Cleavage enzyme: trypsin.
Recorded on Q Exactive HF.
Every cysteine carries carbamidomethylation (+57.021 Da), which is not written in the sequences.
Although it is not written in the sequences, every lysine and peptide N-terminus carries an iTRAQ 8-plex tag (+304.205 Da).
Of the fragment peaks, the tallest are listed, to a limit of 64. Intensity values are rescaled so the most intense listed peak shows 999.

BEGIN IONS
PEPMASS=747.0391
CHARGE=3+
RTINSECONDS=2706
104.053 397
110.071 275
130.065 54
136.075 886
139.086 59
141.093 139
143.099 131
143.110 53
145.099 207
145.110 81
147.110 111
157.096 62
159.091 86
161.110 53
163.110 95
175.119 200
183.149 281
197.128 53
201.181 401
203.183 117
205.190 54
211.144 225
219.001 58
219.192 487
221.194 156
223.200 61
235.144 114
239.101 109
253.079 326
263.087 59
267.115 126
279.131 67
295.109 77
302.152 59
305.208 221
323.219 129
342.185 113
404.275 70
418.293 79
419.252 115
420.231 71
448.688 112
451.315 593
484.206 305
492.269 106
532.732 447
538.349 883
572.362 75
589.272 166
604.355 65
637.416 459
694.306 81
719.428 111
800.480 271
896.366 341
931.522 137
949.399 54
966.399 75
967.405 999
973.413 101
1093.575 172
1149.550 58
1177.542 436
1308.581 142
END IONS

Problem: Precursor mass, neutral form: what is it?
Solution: 2238.095 Da, where the mass equals 3 times (m/z − 1.00728).

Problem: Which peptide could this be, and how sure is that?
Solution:
1. NCDSDAPLMMYVSK 99%

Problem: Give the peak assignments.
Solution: 104.053 (imm M) | 136.075 (imm Y) | 183.149 (int PL-CO) | 211.144 (int PL) | 263.087 (int MM) | 267.115 (int MY-CO) | 295.109 (int MY) | 342.185 (int PLM) | 419.252 (b1) | 451.315 (y1) | 538.349 (y2) | 637.416 (y3) | 694.306 (b3) | 800.480 (y4) | 896.366 (b5) | 931.522 (y5) | 949.399 (b6-H2O) | 967.405 (b6) | 1149.550 (a8) | 1177.542 (b8) | 1308.581 (b9)

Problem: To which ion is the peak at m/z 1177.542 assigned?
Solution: m/z 1177.542, ion b8, the first 8 residues (NCDSDAPL), charge 1+.